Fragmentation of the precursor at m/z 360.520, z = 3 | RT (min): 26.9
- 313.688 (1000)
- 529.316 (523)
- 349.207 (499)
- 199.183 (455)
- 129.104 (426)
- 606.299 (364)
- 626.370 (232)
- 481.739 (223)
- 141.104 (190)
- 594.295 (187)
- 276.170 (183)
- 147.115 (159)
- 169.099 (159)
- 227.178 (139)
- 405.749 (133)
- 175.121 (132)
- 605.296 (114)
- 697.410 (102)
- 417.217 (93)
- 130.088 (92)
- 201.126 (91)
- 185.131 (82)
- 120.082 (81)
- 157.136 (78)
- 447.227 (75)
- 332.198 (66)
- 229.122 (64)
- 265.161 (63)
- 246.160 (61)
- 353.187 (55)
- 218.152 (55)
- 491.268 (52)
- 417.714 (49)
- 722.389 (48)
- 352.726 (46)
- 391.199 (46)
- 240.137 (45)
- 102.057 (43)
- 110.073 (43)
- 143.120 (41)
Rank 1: VEEKFDNAK, near certain
Calculated mass: 1078.5295 Da
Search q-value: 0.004
Peptide ends: one end was not made by the enzyme
Explained peaks:
y1-H2O: 129.104
y8-H2O(2+): 481.739
y5: 594.295
y1: 147.115
y7-H2O(2+): 417.217
y1-NH3: 130.088
a2: 201.126
imm F: 120.082
y4: 447.227
y3: 332.198
b2: 229.122
y6-NH3(2+): 353.187
y2: 218.152
y7-NH3(2+): 417.714
y6: 722.389
imm E: 102.057

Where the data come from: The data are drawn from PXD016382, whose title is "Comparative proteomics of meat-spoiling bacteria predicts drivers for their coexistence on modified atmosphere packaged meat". Sample details: material: bacterial cells; medium: meat simulation medium; time: exponential growth phase. Peptides were generated by digestion with trypsin. Fragmentation was carried out by HCD, with Q Exactive HF-X as the instrument.